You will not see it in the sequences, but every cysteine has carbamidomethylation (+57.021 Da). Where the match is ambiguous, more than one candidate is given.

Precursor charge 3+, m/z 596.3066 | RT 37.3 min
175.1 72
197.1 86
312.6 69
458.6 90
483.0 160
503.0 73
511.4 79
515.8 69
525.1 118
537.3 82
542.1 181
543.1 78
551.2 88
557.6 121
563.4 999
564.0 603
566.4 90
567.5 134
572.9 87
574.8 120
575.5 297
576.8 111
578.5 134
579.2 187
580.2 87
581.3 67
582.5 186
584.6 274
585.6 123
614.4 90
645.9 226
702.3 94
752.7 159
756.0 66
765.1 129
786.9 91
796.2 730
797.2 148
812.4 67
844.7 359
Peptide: VPSTLMQFLM(+15.99)HNQPK (confidence 90%); alternatively VPSTLM(+15.99)QFLMHNQPK (confidence 10%)
Same sequence; the site is what is uncertain.
Mods: oxidation on M10; Theoretical neutral mass: 1785.8906 Da; Error: +4.1 ppm; Share of listed intensity explained: 36%; Cleavages seen: 5 of 14; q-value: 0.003; Source protein: fructose-bisphosphatase (Tb09.211.0540, Q38EA4); Protein positions: 7-21; Neutral mass: 1785.898 Da
Identified fragments (best match): b2 at 197.1, y8^2 at 515.8, y14^3 at 563.4, y11^2 at 702.3, y12^2 at 752.7, y13^2 at 796.2, y14^2 at 844.7

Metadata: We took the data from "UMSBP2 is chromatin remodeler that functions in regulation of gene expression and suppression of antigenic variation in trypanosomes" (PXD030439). The sample was prepared from Trypanosoma brucei. Recorded for this sample: material: cell lysate; treatment: affinity pull-down with TbUMSBP2 bait; extract: high-salt eluate, SDS-PAGE gel band, tryptic digest. Proteins were digested with trypsin. The peptide ions were fragmented by CID; the mass spectrometer was LTQ Orbitrap. Fragment masses are of low resolution, good to about 0.5 m/z.